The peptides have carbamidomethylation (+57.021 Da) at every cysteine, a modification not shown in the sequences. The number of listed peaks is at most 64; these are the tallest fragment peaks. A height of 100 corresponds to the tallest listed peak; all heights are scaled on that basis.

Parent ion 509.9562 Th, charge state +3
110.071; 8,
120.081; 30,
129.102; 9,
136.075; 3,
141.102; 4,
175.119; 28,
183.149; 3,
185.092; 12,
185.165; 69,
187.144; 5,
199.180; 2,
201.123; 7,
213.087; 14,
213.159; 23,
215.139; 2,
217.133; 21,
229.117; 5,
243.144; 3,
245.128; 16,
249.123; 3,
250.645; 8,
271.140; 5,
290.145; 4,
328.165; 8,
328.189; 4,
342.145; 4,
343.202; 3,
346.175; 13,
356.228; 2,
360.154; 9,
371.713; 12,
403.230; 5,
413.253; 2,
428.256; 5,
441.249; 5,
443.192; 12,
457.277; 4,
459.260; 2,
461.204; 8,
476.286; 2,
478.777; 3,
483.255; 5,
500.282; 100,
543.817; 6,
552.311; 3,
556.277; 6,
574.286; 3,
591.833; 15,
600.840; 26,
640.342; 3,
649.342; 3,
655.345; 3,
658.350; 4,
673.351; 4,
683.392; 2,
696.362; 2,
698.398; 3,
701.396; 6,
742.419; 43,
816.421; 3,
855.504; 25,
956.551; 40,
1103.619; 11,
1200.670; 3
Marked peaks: y_1 = 175.119 | y_2 = 290.145 | y_3 = 403.230 | y_4 = 500.282 | y_4^2 = 250.645 | y_5 = 742.419 | y_5^2 = 371.713 | y_6 = 855.504 | y_6^2 = 428.256 | y_7 = 956.551 | y_7^2 = 478.777 | y_8 = 1103.619 | y_8^2 = 552.311 | y_9 = 1200.670 | y_9^2 = 600.840 | y_10^2 = 658.350 | b_2 = 213.159 | b_3 = 328.189 | b_6 = 673.351 | y_4-NH3 = 483.255 | y_9-H2O^2 = 591.833 | y_10-H2O^2 = 649.342 | b_6-H2O = 655.345 | a_2 = 185.165 | internal DP-CO = 185.092 | internal TI-CO = 187.144 | internal LD-CO = 201.123 | internal DP = 213.087 | internal TI = 215.139 | internal PF-CO = 217.133 | internal LD = 229.117 | internal PF = 245.128 | internal FT = 249.123 | internal PFT-H2O = 328.165 | internal PFT = 346.175 | internal IK(gg) = 356.228 | internal DPF = 360.154 | internal TIK(gg) = 457.277 | internal PFTI = 459.260 | internal DPFT = 461.204 | internal PFTIK(gg) = 701.396 | F immonium = 120.081
Top hit: VLDPFTIK(gg)PLDR
Estimated probability: 99%
Other contenders: none
Modified residues: a diglycine remnant of ubiquitin on K8
Molecular formula: C70H114N18O20
Calculated mass: 1526.8457 Da
Precursor mass error: +0.7 ppm
Matched intensity: 87%
Cleavages seen: 10 of 11
From protein: Transketolase (Tkt, P40142)
Protein positions: 531-542
Organism: Mus musculus
Neutral mass: 1526.847 Da
Residues the ladder does not order: V1-L2

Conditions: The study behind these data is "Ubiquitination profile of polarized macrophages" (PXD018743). In terms of species, the sample is from Mus musculus. Sample details: material: macrophages; treatment: vehicle (PBS); extract: K-ε-GG ubiquitin remnant peptide enrichment. The peptides come from proteins digested with trypsin. Fragmentation was carried out by HCD, with Q Exactive as the instrument.